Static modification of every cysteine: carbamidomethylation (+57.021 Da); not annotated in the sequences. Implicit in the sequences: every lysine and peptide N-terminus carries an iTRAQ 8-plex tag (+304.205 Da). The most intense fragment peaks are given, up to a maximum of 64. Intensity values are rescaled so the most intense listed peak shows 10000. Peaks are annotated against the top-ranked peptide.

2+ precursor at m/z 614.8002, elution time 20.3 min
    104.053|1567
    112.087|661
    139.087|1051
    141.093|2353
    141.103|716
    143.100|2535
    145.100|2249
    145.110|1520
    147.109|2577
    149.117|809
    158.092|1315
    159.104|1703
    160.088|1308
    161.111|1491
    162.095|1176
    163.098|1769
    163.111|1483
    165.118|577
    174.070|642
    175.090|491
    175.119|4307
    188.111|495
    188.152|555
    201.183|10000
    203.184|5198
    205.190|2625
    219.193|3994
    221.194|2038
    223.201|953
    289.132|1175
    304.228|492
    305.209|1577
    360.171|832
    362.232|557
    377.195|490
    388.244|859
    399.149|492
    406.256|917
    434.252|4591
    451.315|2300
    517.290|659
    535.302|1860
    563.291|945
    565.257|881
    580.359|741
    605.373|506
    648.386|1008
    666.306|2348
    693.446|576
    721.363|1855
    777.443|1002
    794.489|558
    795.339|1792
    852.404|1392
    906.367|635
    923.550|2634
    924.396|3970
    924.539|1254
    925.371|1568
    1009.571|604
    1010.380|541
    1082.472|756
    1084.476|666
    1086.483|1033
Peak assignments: 175.119: y1+ +R; 377.195: y3+ +AM; 565.257: y5+ +GM; 666.306: y6+ +T; 795.339: y7+ +E; 434.252: b1+ +E; 563.291: b2+ +E; 721.363: b4+ +TG; 852.404: b5+ +M; 158.092: y1-NH3+; 289.132: y2-NH3+; 360.171: y3-NH3+; 406.256: a1+; 535.302: a2+; 104.053: imm(M); 112.087: imm(R-NH3); 305.209: tag ion
Proposed peptide: EETGMAMR
Confidence: 0.99
Modified residues: only the fixed ones | Theoretical neutral mass: 1227.5894 Da | Precursor error: -2.9 ppm | Bond coverage: 6 of 7 | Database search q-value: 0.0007 | Observed mass: 1227.586 Da

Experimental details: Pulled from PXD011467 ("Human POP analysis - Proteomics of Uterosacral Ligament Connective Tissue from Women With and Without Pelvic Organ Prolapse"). Organism of origin: Homo sapiens. The sample: material: uterosacral ligament connective tissue. The digestion used trypsin. Recorded on Q Exactive.